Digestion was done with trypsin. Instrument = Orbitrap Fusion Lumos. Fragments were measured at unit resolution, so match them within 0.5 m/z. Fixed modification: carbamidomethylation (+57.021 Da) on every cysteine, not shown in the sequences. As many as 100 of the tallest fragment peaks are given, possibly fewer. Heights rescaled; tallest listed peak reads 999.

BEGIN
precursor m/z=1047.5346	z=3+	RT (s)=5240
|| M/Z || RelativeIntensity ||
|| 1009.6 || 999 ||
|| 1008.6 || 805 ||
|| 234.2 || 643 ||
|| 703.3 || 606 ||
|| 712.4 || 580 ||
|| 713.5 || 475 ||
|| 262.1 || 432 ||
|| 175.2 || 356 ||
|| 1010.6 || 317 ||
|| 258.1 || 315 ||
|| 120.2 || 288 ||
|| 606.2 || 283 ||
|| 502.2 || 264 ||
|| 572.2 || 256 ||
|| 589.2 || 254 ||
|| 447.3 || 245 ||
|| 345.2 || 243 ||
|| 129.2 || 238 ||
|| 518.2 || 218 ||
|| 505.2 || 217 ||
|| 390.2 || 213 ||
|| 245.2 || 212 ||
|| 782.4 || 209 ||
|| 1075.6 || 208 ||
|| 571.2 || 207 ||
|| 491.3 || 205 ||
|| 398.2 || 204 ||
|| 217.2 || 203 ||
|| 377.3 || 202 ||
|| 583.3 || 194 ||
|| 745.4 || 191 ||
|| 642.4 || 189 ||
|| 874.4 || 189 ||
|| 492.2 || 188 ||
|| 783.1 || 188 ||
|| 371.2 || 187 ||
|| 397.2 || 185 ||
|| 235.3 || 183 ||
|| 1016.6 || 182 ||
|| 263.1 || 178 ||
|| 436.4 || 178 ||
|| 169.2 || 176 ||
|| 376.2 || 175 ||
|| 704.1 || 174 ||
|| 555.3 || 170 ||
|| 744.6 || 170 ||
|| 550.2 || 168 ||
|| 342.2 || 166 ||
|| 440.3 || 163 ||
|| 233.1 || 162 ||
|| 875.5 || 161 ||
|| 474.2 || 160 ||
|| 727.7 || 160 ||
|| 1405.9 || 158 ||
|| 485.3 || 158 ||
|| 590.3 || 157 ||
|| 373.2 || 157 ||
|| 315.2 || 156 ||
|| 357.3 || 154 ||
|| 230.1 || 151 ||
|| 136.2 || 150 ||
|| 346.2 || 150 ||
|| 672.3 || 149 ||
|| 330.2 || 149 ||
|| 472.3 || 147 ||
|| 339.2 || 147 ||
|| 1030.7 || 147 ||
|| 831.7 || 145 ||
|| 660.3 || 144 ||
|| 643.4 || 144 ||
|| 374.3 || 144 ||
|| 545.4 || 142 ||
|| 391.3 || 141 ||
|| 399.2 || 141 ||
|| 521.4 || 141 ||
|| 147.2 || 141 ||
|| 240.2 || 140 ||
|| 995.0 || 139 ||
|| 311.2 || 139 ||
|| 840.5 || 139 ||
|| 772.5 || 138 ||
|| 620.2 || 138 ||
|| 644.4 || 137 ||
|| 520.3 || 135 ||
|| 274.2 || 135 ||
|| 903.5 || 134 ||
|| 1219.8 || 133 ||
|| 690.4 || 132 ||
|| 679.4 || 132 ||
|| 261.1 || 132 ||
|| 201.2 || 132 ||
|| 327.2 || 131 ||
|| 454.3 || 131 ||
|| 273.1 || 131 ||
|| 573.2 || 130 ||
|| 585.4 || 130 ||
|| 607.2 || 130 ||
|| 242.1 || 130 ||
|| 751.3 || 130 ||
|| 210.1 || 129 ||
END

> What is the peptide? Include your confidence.
NFNDDVGPYEQSLVGTPIADPAKPLEVVR
Certainty: confident, 99%

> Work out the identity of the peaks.
175.2 = y(1), 274.2 = y(2), 373.2 = y(3), 502.2 = y(4), 712.4 = y(6), 840.5 = y(7), 1008.6 = y(9), 703.3 = y(13)^2, 831.7 = y(16)^2, 262.1 = b(2), 376.2 = b(3), 491.3 = b(4), 606.2 = b(5), 1009.6 = b(19)^2, 485.3 = y(4)-NH3, 474.2 = b(4)-NH3, 589.2 = b(5)-NH3, 234.2 = a(2), 120.2 = immonium F, 136.2 = immonium Y, 607.2 = b(5) M+1

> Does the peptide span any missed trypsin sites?
None.

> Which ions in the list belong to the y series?
y1, y2, y3, y4, y6, y7, y9, y13 and y16.

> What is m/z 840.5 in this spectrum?
m/z 840.5 is labelled y(7), which refers to the last 7 residues (KPLEVVR), charge 1+.

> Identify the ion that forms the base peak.
The identity of the m/z 1009.6 peak is b(19)^2: the first 19 residues (NFNDDVGPYEQSLVGTPIA), charge 2+.